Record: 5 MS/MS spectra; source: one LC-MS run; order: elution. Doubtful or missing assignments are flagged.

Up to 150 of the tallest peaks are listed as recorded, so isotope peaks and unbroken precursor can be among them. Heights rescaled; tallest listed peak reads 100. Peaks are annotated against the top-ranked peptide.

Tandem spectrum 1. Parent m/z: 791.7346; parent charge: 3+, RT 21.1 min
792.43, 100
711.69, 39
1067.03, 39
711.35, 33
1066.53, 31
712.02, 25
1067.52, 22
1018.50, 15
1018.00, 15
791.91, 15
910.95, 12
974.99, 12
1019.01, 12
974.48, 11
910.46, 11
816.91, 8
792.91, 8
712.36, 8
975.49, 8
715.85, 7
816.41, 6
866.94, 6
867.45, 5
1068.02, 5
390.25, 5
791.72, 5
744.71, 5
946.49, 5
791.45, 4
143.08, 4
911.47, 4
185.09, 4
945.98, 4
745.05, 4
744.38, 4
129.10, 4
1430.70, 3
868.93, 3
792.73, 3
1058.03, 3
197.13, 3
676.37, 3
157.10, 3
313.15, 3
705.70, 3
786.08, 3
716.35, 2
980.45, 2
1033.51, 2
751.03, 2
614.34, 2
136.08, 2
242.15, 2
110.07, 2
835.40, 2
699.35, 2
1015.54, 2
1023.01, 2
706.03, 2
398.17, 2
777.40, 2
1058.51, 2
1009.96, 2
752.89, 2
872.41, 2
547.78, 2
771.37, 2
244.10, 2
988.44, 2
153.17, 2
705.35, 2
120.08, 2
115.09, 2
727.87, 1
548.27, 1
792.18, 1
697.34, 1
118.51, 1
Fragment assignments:
  390.25 y3
  614.34 y11^2
  816.41 y15^2
  866.94 y16^2
  910.46 y17^2
  945.98 y18^2
  974.48 y19^2
  1018.00 y20^2
  1066.53 y21^2
  711.35 y21^3
  744.38 y22^3
  143.08 b2
  242.15 b3
  1058.03 y21-NH3^2
  115.09 a2
  313.15 internal-PSGA
  398.17 internal-D(-h2o)GDK
  120.08 Imm-F
  711.69 y21^3 13C
  712.02 y21^3 13C2
  712.36 y21^3 13C3
  744.71 y22^3 13C
  745.05 y22^3 13C2
  816.91 y15^2 13C
  867.45 y16^2 13C
  946.49 y18^2 13C
  974.99 y19^2 13C
  975.49 y19^2 13C2
  1018.50 y20^2 13C
  1019.01 y20^2 13C2
  1067.03 y21^2 13C
Candidate sequences:
* AAVPSGASTGAFEAVELRD(-h2o)GDKSR (10%)
* AAVPSGASTGAFEAVELRDGD(-h2o)KSR (10%)
* AAVPSGASTGAFEAVE(-h2o)LRDGDKSR (10%)
These differ only in where the modification sits.
Measured neutral mass: 2372.182 Da

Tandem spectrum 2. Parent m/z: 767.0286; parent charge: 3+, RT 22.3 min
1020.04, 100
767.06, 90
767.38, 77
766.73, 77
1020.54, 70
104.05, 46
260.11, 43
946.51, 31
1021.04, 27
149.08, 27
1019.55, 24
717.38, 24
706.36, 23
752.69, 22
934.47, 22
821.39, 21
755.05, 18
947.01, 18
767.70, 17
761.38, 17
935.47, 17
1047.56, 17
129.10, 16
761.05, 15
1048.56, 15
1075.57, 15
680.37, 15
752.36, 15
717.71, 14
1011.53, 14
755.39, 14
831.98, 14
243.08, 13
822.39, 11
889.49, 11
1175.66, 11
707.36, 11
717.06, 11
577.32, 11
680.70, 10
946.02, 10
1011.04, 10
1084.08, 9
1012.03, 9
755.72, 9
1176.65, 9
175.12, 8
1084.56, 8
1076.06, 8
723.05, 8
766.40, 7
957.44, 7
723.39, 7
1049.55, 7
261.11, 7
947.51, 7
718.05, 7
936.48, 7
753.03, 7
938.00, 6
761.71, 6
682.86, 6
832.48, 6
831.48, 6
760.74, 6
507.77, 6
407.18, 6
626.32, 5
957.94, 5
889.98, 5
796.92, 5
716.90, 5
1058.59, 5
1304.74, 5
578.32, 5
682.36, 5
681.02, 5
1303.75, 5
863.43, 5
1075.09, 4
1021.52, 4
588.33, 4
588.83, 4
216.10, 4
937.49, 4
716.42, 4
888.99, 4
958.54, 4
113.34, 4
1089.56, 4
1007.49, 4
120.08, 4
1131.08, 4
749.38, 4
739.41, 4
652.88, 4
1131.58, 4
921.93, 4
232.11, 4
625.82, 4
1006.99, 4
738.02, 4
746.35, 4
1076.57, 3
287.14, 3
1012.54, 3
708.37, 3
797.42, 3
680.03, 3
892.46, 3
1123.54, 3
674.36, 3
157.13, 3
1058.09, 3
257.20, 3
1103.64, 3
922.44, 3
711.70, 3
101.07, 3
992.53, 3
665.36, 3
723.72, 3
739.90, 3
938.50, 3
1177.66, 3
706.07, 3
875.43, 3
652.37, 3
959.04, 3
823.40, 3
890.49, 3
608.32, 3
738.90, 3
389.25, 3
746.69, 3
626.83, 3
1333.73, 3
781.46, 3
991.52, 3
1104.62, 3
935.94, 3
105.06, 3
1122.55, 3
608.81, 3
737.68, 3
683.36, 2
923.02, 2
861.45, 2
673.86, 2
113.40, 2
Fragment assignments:
  175.12 y1
  507.77 y8^2
  921.93 y15^2
  957.44 y16^2
  1006.99 y17^2
  216.10 b3
  287.14 b4
  101.07 Imm-Q
  120.08 Imm-F
  922.44 y15^2 13C
  957.94 y16^2 13C
  1007.49 y17^2 13C
Candidate sequences:
* TGGAVATAFDQIDKAPEERER plus a calcium ion in place of two protons (+37.947 Da), site not determined (40%)
Measured neutral mass: 2298.064 Da

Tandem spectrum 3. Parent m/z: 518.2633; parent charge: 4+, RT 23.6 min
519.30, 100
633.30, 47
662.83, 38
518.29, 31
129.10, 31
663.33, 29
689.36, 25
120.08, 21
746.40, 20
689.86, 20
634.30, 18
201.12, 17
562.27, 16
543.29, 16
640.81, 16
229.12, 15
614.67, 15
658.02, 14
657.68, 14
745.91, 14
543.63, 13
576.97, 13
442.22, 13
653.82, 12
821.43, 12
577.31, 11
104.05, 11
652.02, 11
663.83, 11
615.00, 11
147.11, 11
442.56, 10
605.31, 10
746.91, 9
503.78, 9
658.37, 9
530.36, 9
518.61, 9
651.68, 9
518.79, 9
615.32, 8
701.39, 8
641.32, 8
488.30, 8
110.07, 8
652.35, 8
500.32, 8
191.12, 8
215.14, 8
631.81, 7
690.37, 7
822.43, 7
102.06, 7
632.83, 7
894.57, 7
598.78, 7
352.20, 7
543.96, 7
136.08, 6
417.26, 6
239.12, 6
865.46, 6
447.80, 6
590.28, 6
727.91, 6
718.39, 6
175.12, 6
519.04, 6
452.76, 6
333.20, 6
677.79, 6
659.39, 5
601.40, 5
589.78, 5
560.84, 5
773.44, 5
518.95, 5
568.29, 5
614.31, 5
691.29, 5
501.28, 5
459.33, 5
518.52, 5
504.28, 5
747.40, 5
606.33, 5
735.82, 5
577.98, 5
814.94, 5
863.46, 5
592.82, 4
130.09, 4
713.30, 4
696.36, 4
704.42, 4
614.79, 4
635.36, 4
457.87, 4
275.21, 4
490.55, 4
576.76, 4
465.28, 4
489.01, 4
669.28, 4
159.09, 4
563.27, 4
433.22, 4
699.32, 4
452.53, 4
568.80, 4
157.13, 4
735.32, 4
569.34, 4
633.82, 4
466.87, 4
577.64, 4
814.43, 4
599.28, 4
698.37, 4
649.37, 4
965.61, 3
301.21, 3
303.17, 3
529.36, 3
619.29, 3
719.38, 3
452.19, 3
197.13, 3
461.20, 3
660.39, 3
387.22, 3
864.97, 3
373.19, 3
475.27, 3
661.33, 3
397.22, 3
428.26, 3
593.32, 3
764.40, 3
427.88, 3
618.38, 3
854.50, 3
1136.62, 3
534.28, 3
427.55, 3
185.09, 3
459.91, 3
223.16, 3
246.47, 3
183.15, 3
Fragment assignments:
  147.11 y1
  275.21 y2
  459.33 y4
  530.36 y5
  601.40 y6
  301.21 y6^2
  614.31 y12^2
  662.83 y13^2
  442.22 y13^3
  719.38 y14^2
  433.22 b3
  562.27 b4
  633.30 b5
  746.40 b6
  735.32 b13^2
  129.10 y1-H2O
  130.09 y1-NH3
  653.82 y13-H2O^2
  691.29 b12-NH3^2
  718.39 a6
  102.06 Imm-E
  120.08 Imm-F
  442.56 y13^3 13C
  563.27 b4 13C
  634.30 b5 13C
  663.33 y13^2 13C
  663.83 y13^2 13C2
  735.82 b13^2 13C
  747.40 b6 13C
Candidate sequences:
* RFEEALPTDAETAAAALKK, carrying a calcium ion in place of two protons (+37.947 Da) at an undetermined site (90%)
Measured neutral mass: 2069.024 Da

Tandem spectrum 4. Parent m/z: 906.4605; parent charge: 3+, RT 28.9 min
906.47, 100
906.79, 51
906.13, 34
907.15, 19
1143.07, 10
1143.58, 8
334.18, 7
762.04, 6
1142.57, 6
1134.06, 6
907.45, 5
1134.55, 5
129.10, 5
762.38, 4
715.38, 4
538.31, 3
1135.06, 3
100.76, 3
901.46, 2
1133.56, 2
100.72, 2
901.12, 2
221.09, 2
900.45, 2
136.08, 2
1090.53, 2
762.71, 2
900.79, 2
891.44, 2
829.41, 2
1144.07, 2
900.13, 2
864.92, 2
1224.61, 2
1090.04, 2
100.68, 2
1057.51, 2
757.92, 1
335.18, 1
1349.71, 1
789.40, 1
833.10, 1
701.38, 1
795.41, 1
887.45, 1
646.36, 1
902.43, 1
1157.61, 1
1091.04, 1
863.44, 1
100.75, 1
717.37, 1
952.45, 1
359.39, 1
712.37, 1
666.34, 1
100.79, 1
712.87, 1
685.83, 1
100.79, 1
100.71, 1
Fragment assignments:
  538.31 y4
  864.92 y14^2
  1142.57 y19^2
  221.09 b2
  334.18 b3
  1090.04 b19^2
  1133.56 y19-H2O^2
  1134.06 y19-NH3^2
  900.13 precursor-H2O^3
  900.45 precursor-NH3^3
  906.13 precursor^3
  136.08 Imm-Y
  335.18 b3 13C
  900.79 precursor-NH3^3 13C
  901.12 precursor-NH3^3 13C2
  901.46 precursor-NH3^3 13C3
  906.47 precursor^3 13C
  1134.55 y19-NH3^2 13C
  1143.07 y19^2 13C
  1143.58 y19^2 13C2
  1144.07 y19^2 13C3
Candidate sequences:
* GYLVPMVVEQTNRGERAYDIYSR picked at isotope +1 (60%)
Measured neutral mass: 2716.360 Da (M+1 peak)

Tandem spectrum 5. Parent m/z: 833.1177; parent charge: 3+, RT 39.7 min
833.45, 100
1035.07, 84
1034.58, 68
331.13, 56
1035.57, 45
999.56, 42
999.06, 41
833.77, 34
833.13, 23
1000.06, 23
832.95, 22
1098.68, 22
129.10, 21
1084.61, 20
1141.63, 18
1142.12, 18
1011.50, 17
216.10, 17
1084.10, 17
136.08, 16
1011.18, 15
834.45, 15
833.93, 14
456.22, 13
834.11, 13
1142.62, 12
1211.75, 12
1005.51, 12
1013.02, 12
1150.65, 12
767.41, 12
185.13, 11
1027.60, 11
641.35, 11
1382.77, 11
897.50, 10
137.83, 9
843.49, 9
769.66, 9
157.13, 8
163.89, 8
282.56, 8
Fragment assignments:
  1098.68 y10
  1211.75 y11
  999.06 y20^2
  1034.58 y21^2
  1084.10 y22^2
  1141.63 y23^2
  216.10 b2
  331.13 b3
  129.10 y1-H2O
  157.13 internal-LA-CO
  185.13 internal-LA
  999.56 y20^2 13C
  1000.06 y20^2 13C2
  1035.07 y21^2 13C
  1035.57 y21^2 13C2
  1142.12 y23^2 13C
  1142.62 y23^2 13C2
Candidate sequences:
* TNDVAGDGTTTAT(-h2o)VLAQAIIREGLK (10%)
* TNDVAGDGTT(-h2o)TATVLAQAIIREGLK (10%)
* TNDVAGDGTTT(-h2o)ATVLAQAIIREGLK (10%)
* TNDVAGDGT(-h2o)TTATVLAQAIIREGLK (10%)
These differ only in where the modification sits.
Measured neutral mass: 2496.331 Da

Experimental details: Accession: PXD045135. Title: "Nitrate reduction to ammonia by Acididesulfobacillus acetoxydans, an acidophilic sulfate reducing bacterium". The sample analysed here came from Acididesulfobacillus acetoxydans. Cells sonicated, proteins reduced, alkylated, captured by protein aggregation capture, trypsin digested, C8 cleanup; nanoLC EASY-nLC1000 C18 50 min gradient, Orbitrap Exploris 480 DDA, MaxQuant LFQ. Recorded for this sample: strain: DSM 29876; material: cells; medium: anoxic basal medium with glycerol and yeast extract; time: mid-exponential phase; treatment: sulfate as electron acceptor (20 mM sulfate). The protease here was trypsin. The measurements used Orbitrap Exploris 480 as the mass spectrometer and HCD for fragmentation.